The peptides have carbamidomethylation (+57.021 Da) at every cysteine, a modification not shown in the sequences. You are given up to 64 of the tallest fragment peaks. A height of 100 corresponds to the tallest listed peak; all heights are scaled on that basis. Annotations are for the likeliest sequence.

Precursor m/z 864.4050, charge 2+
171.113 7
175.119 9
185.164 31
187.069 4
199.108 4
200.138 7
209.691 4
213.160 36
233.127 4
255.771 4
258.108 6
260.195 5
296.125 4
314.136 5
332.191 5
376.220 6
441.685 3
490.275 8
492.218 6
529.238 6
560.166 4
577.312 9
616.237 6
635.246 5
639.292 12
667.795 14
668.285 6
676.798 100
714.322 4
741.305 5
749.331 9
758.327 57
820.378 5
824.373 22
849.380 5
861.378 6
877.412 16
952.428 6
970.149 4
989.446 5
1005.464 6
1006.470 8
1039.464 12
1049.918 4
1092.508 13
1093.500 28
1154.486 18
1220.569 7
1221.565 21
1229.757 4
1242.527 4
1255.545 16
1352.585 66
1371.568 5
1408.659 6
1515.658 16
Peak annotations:
171.113: internal-PT-CO
185.164: a2
199.108: internal-PT
213.160: b2
296.125: internal-PTD-H2O
314.136: internal-PTD
332.191: y3
376.220: b3
492.218: y4
639.292: y5
667.795: y12-H2O^2
668.285: y12-NH3^2
676.798: y12^2
749.331: y13-H2O^2
758.327: y13^2
824.373: y7
952.428: y8
1039.464: y9
1154.486: y10
1255.545: y11
1352.585: y12
1515.658: y13
Matches:
1) VIYPTDSQGQFCGQK - confident
Elemental formula: C75H114N20O25S
Error: -1.7 ppm
Matched intensity: 65%
Bonds covered: 10 of 14
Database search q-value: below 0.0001
Precursor neutral mass: 1726.795 Da
Order taken from the database: V1-I2, G9-Q10, G13-K15

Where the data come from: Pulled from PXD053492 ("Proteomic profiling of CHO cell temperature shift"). Sample origin: Cricetulus griseus. Sample details: strain: CHO-K1 (monoclonal antibody producing); material: cells; medium: SFM-II; treatment: temperature shift to 31 °C. Digestion protease: trypsin. Fragmentation was carried out by HCD, with Orbitrap Eclipse as the instrument.